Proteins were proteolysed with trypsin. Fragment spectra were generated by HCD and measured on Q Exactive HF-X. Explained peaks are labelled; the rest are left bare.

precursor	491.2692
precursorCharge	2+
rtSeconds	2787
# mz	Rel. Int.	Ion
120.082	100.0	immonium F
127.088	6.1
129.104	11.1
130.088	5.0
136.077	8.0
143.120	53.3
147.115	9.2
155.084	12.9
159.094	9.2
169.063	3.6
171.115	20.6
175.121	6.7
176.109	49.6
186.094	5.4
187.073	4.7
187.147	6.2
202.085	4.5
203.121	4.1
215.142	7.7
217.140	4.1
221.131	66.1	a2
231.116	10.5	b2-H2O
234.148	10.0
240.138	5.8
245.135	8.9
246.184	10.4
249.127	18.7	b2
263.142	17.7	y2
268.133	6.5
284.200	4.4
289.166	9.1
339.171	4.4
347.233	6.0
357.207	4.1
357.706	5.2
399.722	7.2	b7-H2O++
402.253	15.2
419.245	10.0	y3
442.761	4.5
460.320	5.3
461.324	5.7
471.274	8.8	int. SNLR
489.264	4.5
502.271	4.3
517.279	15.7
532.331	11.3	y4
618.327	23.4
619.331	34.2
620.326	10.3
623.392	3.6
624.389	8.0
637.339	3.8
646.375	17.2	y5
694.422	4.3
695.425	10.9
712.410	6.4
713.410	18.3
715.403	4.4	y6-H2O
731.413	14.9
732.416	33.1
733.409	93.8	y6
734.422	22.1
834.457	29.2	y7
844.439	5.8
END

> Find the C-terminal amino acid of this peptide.
Phenylalanine [F].

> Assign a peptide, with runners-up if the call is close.
FTSNLRPF (confidence 0.99)

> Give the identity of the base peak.
The identity of the m/z 120.082 peak is immonium F: the immonium ion of phenylalanine.

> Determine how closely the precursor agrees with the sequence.
Calculated m/z: 491.2613; error: +16.2 ppm.

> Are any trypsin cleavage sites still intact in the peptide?
No, none.

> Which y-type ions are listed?
y2, y3, y4, y5, y6 and y7.